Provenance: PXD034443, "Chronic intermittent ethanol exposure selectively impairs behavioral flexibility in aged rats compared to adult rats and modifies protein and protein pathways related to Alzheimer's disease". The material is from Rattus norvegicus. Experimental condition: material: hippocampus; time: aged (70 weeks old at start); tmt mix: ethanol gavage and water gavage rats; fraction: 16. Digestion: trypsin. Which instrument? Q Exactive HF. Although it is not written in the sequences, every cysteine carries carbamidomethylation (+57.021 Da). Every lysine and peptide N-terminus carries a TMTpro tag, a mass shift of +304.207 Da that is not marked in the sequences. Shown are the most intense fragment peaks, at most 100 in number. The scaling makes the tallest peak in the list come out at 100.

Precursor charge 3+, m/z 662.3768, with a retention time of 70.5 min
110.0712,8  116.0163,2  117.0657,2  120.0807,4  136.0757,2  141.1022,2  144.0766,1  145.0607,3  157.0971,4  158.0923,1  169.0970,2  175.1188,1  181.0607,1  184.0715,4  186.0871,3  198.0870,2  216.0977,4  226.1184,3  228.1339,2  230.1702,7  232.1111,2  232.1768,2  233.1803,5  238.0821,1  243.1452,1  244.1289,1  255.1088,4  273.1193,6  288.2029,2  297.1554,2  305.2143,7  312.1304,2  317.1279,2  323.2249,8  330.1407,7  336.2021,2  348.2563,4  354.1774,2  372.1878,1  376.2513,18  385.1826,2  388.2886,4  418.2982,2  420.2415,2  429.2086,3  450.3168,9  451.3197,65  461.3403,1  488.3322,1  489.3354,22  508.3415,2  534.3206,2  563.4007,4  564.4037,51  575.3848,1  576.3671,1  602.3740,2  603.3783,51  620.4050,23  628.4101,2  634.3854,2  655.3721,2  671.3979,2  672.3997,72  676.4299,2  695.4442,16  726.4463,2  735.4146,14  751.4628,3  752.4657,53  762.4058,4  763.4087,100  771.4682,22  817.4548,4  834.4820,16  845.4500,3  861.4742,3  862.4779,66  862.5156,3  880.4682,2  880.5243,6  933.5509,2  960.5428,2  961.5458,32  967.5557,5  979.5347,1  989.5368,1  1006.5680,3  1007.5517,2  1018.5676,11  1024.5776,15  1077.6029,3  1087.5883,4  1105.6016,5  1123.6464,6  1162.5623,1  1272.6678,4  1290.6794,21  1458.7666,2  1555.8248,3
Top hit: ALNCVVGSQGMLK
Match probability: 99%
PTMs: only the fixed ones
Monoisotopic mass: 1984.1095 Da
Matched intensity: 72%
From protein: T-complex protein 1 subunit alpha (Tcp1, P28480)
Protein positions: 215-227
Taxon: Rattus norvegicus
Precursor neutral mass: 1984.109 Da
Peptide ends: one end was not made by the enzyme
Residues whose order the peaks leave open: none
Peak labels: int. GS-CO (117.0657) | int. GS (145.0607) | int. VG (157.0971) | int. QG-CO (158.0923) | int. QG (186.0871) | int. SQ-H2O (198.0870) | int. SQ (216.0977) | int. VGS-H2O (226.1184) | int. LN (228.1339) | int. VGS (244.1289) | int. GSQ-H2O (255.1088) | int. GSQ (273.1193) | cleaved tag (305.2143) | int. QGM (317.1279) | int. GSQG (330.1407) | a1 (348.2563) | int. VGSQ (372.1878) | b1 (376.2513) | y1 (451.3197) | a2 (461.3403) | b2 (489.3354) | y2 (564.4037) | a3 (575.3848) | b3 (603.3783) | y3 (695.4442) | a4 (735.4146) | y4 (752.4657) | b4 (763.4087) | a5 (834.4820) | b5-NH3 (845.4500) | b5 (862.4779) | y5 (880.5243) | a6 (933.5509) | b6 (961.5458) | y6 (967.5557) | y7-H2O (1006.5680) | y7-NH3 (1007.5517) | b7 (1018.5676) | y7 (1024.5776) | a8 (1077.6029) | b8-H2O (1087.5883) | b8 (1105.6016) | y8 (1123.6464) | b10-H2O (1272.6678) | b10 (1290.6794)